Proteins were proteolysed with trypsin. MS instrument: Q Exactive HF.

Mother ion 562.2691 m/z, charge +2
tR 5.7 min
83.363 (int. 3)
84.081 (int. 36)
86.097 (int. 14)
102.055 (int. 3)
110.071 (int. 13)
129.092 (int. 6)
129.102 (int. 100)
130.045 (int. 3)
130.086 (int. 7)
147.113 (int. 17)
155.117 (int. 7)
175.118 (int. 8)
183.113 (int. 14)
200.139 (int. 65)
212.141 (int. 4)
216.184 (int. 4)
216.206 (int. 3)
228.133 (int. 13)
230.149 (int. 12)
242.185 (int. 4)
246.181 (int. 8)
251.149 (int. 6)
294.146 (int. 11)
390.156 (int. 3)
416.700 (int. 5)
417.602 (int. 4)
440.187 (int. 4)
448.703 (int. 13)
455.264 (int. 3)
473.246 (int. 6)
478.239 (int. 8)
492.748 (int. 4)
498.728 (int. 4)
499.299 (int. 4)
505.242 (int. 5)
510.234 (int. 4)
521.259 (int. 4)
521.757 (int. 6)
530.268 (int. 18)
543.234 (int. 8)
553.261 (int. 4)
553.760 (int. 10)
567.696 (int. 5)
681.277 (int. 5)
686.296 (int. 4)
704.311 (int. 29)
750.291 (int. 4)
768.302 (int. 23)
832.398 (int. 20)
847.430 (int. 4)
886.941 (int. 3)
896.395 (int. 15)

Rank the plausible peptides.
NLKSEEEM[+15.9949]K
How sure: 99%

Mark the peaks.
ion	m/z
y1	147.113
y2	294.146
y5	681.277
y6	768.302
y7	896.395
y7++	448.703
y8++	505.242
b2	228.133
y1-H2O	129.102
y1-NH3	130.086
y2-CH4SO	230.149
y6-H2O	750.291
y7-CH4SO	832.398
y7-NH3++	440.187
y8-CH4SO++	473.246
a2	200.139
precursor-CH4SO++	530.268
precursor-H2O++	553.261
precursor-NH3++	553.760
imm(K-NH3)	84.081
imm(L/I)	86.097
imm(E)	102.055

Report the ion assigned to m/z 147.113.
m/z 147.113, ion y1, the last residue (K), charge 1+.